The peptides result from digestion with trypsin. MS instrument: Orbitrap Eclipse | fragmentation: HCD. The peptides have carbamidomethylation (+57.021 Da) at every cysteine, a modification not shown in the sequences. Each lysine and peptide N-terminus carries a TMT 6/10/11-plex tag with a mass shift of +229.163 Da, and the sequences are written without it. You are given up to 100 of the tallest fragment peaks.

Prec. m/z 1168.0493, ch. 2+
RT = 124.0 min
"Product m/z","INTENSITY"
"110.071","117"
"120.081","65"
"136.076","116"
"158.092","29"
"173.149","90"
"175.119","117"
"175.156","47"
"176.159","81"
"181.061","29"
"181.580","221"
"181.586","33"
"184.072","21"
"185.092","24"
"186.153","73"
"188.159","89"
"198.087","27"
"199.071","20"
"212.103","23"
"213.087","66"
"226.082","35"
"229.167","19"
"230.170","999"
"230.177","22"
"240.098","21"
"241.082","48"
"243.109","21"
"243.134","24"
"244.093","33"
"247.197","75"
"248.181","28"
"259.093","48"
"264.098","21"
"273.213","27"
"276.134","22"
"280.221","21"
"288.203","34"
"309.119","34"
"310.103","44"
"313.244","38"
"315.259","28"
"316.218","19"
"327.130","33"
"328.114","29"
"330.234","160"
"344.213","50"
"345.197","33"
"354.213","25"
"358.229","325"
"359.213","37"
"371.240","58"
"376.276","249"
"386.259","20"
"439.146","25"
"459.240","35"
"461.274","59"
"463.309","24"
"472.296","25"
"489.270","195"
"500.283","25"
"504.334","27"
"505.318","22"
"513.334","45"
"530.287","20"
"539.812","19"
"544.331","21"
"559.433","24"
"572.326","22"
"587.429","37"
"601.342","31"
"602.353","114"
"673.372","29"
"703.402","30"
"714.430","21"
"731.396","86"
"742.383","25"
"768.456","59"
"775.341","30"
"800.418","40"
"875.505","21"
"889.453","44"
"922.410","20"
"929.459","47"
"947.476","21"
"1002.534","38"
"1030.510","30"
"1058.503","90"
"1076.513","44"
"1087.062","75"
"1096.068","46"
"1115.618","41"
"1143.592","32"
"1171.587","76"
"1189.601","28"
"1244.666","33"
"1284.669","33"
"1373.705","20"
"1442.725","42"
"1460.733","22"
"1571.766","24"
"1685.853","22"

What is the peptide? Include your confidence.
QMLES(+79.97)EELIFQNEM(+15.99)LR
P(correct): 99%

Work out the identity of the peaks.
y1 at 175.12 | y2 at 288.20 | b1 at 358.23 | b2 at 489.27 | b3 at 602.35 | b4 at 731.40 | y1-NH3 at 158.09 | y3-CH4SO at 371.24 | y4-CH4SO at 500.28 | y6-CH4SO at 742.38 | y7-CH4SO at 889.45 | y8-CH4SO at 1002.53 | y9-CH4SO at 1115.62 | y10-CH4SO at 1244.67 | y11-CH4SO at 1373.71 | b5-H3PO4 at 800.42 | b6-H3PO4 at 929.46 | b7-H3PO4 at 1058.50 | b8-H3PO4 at 1171.59 | b9-H3PO4 at 1284.67 | a1 at 330.23 | a2 at 461.27 | a4 at 703.40 | F immonium at 120.08 | cleaved tag at 230.17

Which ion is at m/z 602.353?
m/z 602.353: b3, the first 3 residues (QML), charge 1+.